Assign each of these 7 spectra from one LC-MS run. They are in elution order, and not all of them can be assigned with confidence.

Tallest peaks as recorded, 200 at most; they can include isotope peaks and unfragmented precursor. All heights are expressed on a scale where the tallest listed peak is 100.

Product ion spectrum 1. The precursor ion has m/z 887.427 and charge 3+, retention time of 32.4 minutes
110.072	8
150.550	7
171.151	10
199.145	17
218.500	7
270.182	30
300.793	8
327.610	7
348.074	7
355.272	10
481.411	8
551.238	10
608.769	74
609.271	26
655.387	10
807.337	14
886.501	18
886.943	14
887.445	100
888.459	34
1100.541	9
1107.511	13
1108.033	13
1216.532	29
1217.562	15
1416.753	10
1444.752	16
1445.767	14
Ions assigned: {"807.337": "y(7)", "1216.532": "y(11)", "608.769": "y(11)(2+)", "199.145": "b(2) +VV", "270.182": "b(3) +A", "1444.752": "b(13)", "551.238": "y(10)-H2O(2+)", "171.151": "a(2)", "1416.753": "a(13)", "609.271": "y(11)(2+) M+1", "1445.767": "b(13) M+1"}
Possible peptides: {"VVAIVESTM[Oxidation]RDQVPPNTPSDDMSR": "60%"}

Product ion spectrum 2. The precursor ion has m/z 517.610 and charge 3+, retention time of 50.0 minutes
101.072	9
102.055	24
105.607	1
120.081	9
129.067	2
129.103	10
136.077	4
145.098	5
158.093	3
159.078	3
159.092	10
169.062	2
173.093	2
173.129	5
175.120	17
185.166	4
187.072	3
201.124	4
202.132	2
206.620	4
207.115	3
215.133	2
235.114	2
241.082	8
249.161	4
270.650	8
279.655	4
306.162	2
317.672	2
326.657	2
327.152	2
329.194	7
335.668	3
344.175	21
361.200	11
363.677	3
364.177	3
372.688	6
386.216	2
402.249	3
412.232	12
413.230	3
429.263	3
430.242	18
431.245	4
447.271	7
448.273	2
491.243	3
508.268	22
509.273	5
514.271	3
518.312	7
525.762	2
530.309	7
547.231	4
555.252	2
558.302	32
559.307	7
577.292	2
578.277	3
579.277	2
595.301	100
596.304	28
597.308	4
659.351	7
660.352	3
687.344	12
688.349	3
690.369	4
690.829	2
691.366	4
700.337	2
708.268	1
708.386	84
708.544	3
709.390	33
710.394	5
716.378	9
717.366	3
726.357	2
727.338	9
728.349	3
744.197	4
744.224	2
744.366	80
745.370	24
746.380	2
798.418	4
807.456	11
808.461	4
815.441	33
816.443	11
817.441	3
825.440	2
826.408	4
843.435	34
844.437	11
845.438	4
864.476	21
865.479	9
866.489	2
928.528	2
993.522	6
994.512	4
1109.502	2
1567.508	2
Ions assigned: {"175.120": "y(1) +R", "361.200": "y(2) +W", "508.268": "y(3) +F", "595.301": "y(4) +S", "708.386": "y(5) +I", "807.456": "y(6) +V", "864.476": "y(7) +G", "993.522": "y(8) +E", "329.194": "b(3) +RTA", "430.242": "b(4) +T", "558.302": "b(5) +Q", "279.655": "b(5)(2+)", "687.344": "b(6) +E", "344.175": "b(6)(2+)", "744.366": "b(7) +G", "372.688": "b(7)(2+)", "843.435": "b(8) +V", "158.093": "y(1)-NH3", "491.243": "y(3)-NH3", "577.292": "y(4)-H2O", "578.277": "y(4)-NH3", "690.369": "y(5)-H2O", "412.232": "b(4)-H2O", "206.620": "b(4)-H2O(2+)", "270.650": "b(5)-H2O(2+)", "726.357": "b(7)-H2O", "727.338": "b(7)-NH3", "363.677": "b(7)-H2O(2+)", "826.408": "b(8)-NH3", "402.249": "a(4)", "530.309": "a(5)", "659.351": "a(6)", "815.441": "a(8)", "145.098": "int TA-CO", "159.078": "int EG-CO", "169.062": "int EG-H2O", "173.093": "int TA", "173.129": "int IS-CO", "187.072": "int EG", "201.124": "int IS", "101.072": "imm(Q)", "102.055": "imm(E)", "120.081": "imm(F)", "159.092": "imm(W)", "364.177": "b(7)-H2O(2+) M+1", "431.245": "b(4) M+1", "509.273": "y(3) M+1", "559.307": "b(5) M+1", "579.277": "y(4)-NH3 M+1", "596.304": "y(4) M+1", "597.308": "y(4) M+2", "660.352": "a(6) M+1", "688.349": "b(6) M+1", "709.390": "y(5) M+1", "710.394": "y(5) M+2", "745.370": "b(7) M+1", "746.380": "b(7) M+2", "808.461": "y(6) M+1", "816.443": "a(8) M+1", "817.441": "a(8) M+2", "844.437": "b(8) M+1", "845.438": "b(8) M+2", "865.479": "y(7) M+1", "866.489": "y(7) M+2"}
Possible peptides: {"RTATQEGVISFWR": "99%"}
Intensity explained: 86% | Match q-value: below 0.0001

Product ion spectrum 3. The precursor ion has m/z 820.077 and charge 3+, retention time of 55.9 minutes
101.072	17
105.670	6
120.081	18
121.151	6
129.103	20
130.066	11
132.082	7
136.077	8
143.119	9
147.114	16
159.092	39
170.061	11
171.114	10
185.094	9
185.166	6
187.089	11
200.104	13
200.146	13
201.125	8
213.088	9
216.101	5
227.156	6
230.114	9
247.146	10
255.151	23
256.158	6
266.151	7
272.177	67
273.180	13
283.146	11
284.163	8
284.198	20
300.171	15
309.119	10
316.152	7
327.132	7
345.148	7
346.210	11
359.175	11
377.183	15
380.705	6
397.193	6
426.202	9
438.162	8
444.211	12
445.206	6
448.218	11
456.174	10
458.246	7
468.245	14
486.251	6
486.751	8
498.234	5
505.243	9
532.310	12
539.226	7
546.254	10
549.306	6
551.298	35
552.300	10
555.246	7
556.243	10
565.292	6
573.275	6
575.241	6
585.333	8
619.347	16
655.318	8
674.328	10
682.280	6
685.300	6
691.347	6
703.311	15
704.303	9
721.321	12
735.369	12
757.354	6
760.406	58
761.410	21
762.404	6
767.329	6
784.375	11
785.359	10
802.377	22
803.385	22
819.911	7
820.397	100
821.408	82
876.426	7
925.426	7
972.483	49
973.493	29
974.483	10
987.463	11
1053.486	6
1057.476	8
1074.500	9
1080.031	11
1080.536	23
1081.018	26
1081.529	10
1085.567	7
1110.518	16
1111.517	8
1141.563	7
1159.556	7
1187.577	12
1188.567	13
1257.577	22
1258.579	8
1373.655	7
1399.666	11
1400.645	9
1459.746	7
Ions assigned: {"147.114": "y(1) +K", "346.210": "y(3) +AQ", "532.310": "y(5) +SV", "760.406": "y(7) +PM", "380.705": "y(7)(2+)", "972.483": "y(9) +PD", "486.751": "y(9)(2+)", "1085.567": "y(10) +L", "691.347": "y(19)(3+)", "1080.031": "y(20)(2+) +S", "300.171": "b(2) +WL", "1373.655": "b(12)", "129.103": "y(1)-H2O", "785.359": "y(15)-NH3(2+)", "272.177": "a(2)", "101.072": "imm(Q)", "159.092": "imm(W)", "273.180": "a(2) M+1", "761.410": "y(7) M+1", "973.493": "y(9) M+1", "1080.536": "y(20)(2+) M+1"}
Possible peptides: {"WLSTDLRDGNQSLPDPMSVAQK": "90%"}
Intensity explained: 29% | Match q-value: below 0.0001

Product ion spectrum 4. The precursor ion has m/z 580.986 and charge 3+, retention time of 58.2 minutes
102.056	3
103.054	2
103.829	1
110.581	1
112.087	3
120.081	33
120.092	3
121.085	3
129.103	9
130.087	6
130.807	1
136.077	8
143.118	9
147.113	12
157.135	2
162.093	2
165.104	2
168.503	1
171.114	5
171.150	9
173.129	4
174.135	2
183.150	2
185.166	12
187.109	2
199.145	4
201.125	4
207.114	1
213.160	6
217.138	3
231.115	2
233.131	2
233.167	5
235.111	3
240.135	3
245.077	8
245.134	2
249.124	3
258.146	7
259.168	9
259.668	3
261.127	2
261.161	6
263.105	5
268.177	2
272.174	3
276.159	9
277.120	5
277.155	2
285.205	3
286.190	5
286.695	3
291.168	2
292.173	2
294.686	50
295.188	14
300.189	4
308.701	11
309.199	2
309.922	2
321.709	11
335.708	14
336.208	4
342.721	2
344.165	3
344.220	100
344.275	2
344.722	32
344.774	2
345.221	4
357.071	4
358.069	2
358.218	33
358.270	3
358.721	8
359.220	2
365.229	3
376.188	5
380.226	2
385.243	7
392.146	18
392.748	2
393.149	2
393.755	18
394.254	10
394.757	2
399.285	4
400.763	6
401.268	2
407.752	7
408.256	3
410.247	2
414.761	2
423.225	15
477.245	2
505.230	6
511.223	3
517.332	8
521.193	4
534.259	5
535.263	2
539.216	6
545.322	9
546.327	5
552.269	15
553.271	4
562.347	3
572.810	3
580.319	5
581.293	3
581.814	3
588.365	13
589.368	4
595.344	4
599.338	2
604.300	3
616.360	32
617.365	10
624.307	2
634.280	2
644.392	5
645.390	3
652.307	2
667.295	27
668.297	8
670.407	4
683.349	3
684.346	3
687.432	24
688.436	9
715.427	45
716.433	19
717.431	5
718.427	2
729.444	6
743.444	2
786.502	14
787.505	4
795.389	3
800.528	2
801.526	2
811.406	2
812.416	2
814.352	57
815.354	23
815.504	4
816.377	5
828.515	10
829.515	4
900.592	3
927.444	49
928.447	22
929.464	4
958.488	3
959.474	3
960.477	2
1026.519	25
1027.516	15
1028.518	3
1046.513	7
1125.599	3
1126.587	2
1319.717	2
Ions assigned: {"147.113": "y(1) +K", "276.159": "y(2) +E", "423.225": "y(3) +F", "552.269": "y(4) +E", "667.295": "y(5) +D", "927.444": "y(7) +LF", "1026.519": "y(8) +V", "285.205": "b(2) +RK", "545.322": "b(4) +PY", "616.360": "b(5) +A", "715.427": "b(6) +V", "358.218": "b(6)(2+)", "407.752": "b(7)(2+) +V", "595.344": "b(10)(2+) +LFD", "129.103": "y(1)-H2O", "130.087": "y(1)-NH3", "258.146": "y(2)-H2O", "534.259": "y(4)-H2O", "268.177": "b(2)-NH3", "365.229": "b(3)-NH3", "599.338": "b(5)-NH3", "588.365": "a(5)", "687.432": "a(6)", "143.118": "int AV-CO", "171.114": "int AV", "171.150": "int VV-CO", "185.166": "int VL-CO", "199.145": "int VV", "207.114": "int YA-CO", "213.160": "int VL", "233.131": "int PY-CO", "233.167": "int LF-CO", "235.111": "int YA", "245.077": "int DE", "249.124": "int EF-CO", "261.127": "int PY", "261.161": "int LF", "263.105": "int FD", "277.120": "int EF", "376.188": "int LFD", "392.146": "int FDE", "505.230": "int LFDE", "521.193": "int DEFE", "539.216": "int FDEF", "102.056": "imm(E)", "112.087": "imm(R-NH3)", "120.081": "imm(F)", "136.077": "imm(Y)", "121.085": "imm(F) M+1", "358.721": "b(6)(2+) M+1", "359.220": "b(6)(2+) M+2", "393.149": "int FDE M+1", "408.256": "b(7)(2+) M+1", "535.263": "y(4)-H2O M+1", "546.327": "b(4) M+1", "553.271": "y(4) M+1", "589.368": "a(5) M+1", "617.365": "b(5) M+1", "668.297": "y(5) M+1", "688.436": "a(6) M+1", "716.433": "b(6) M+1", "717.431": "b(6) M+2", "928.447": "y(7) M+1", "1027.516": "y(8) M+1", "1028.518": "y(8) M+2"}
Possible peptides: {"RKPYAVVLFDEFEK": "99%"}
Intensity explained: 51% | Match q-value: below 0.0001

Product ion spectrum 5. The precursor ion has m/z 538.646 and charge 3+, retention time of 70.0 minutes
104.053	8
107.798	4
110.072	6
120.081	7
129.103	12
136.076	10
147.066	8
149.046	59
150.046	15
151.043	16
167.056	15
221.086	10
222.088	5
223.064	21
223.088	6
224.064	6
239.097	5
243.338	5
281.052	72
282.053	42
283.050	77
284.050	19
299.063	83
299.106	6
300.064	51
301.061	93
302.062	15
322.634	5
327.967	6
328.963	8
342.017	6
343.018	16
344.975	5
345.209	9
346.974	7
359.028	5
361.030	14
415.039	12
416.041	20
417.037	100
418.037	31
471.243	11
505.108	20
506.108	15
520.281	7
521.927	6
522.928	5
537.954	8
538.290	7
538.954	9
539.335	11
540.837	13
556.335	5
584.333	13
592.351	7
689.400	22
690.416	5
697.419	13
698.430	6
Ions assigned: {"592.351": "y(6)", "689.400": "y(7) +P", "345.209": "y(7)(2+)", "471.243": "b(3) +RWQ", "584.333": "b(4) +I", "697.419": "b(5) +L", "129.103": "y(1)-H2O", "556.335": "a(4)", "120.081": "imm(F)"}
Possible peptides: {"RWQILIDPGLGFAK": "90%"}
Intensity explained: 9% | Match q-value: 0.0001

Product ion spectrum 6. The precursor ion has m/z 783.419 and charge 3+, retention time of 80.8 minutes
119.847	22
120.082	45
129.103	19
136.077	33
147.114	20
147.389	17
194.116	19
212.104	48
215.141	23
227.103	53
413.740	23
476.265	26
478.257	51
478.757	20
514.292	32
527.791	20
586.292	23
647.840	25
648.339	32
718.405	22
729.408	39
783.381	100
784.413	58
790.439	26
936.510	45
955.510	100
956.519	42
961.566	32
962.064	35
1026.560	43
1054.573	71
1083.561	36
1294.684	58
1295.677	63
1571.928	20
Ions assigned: {"147.114": "y(1) +K", "476.265": "y(4) +LTD", "718.405": "y(6) +EI", "936.510": "y(8) +FA", "1083.561": "y(9) +F", "1294.684": "y(11) +PN", "647.840": "y(11)(2+)", "729.408": "b(6)", "413.740": "b(7)(2+) +P", "955.510": "b(8) +E", "478.257": "b(8)(2+)", "1054.573": "b(9) +V", "527.791": "b(9)(2+)", "129.103": "y(1)-H2O", "212.104": "int PN", "215.141": "int LT", "227.103": "int PE", "120.082": "imm(F)", "478.757": "b(8)(2+) M+1", "648.339": "y(11)(2+) M+1", "956.519": "b(8) M+1", "1295.677": "y(11) M+1"}
Possible peptides: {"RKFPEAPEVPNFFAEILTDK": "90%"}
Intensity explained: 66% | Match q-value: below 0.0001

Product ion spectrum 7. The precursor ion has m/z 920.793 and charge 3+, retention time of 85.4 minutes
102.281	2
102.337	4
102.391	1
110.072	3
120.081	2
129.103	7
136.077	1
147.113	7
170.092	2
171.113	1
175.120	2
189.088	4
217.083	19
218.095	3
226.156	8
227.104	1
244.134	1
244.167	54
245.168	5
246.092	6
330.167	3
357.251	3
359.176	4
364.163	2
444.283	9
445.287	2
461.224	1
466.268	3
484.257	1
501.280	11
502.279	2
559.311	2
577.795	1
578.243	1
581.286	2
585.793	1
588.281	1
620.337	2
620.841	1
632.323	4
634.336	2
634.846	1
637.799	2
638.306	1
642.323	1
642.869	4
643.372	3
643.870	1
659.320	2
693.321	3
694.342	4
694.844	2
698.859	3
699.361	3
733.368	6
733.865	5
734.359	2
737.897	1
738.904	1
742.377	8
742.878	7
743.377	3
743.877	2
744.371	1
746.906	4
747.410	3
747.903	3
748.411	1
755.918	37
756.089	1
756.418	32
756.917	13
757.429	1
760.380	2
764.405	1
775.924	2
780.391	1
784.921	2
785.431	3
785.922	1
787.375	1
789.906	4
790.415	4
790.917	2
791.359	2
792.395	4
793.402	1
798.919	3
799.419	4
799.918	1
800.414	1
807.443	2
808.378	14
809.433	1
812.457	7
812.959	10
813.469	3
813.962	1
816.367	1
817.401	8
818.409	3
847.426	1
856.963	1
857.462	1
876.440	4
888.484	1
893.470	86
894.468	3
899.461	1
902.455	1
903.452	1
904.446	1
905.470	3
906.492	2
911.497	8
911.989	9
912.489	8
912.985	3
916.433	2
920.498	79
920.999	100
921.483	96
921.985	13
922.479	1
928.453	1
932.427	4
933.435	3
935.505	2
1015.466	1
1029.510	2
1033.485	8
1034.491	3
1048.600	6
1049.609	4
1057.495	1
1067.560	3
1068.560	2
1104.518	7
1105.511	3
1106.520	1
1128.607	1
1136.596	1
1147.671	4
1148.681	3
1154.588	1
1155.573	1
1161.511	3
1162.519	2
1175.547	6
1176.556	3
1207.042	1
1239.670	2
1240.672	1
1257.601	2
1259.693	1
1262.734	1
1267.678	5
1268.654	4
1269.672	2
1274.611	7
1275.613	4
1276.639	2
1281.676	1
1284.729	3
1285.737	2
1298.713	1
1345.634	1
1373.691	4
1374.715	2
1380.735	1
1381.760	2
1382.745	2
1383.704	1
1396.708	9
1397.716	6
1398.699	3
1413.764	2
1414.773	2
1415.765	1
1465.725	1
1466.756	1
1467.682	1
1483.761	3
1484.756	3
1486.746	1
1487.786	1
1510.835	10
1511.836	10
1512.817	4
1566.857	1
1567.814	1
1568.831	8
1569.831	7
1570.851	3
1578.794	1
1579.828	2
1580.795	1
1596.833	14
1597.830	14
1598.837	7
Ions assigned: {"175.120": "y(1) +R", "501.280": "y(4) +PQT", "632.323": "y(5) +M", "760.380": "y(6) +Q", "817.401": "y(7) +G", "932.427": "y(8) +D", "1033.485": "y(9) +T", "1104.518": "y(10) +A", "1175.547": "y(11) +A", "1373.691": "y(13) +VV", "246.092": "b(2) +NM", "359.176": "b(3) +I", "588.281": "b(6) +TGA", "659.320": "b(7) +A", "787.375": "b(8) +Q", "1161.511": "b(12)", "1274.611": "b(13) +I", "1486.746": "b(15) +IV", "484.257": "y(4)-NH3", "742.377": "y(6)-H2O", "1015.466": "y(9)-H2O", "1257.601": "y(12)-NH3", "1567.814": "b(16)-H2O", "218.095": "a(2)", "502.279": "y(4) M+1", "743.377": "y(6)-H2O M+1", "818.409": "y(7) M+1", "933.435": "y(8) M+1", "1034.491": "y(9) M+1", "1162.519": "b(12) M+1", "1176.556": "y(11) M+1", "1275.613": "b(13) M+1"}
Possible peptides: {"NMITGAAQMDGAIIVVAATDGQMPQTR": "99%"}
Intensity explained: 11% | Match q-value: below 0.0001

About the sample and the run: Sample organism: Saccharomyces cerevisiae. Recorded for this sample: material: mitochondria; genotype: wild type; method: Orbitrap Exploris 480, DDA positive mode. The digestion used trypsin. Acquired with HCD fragmentation.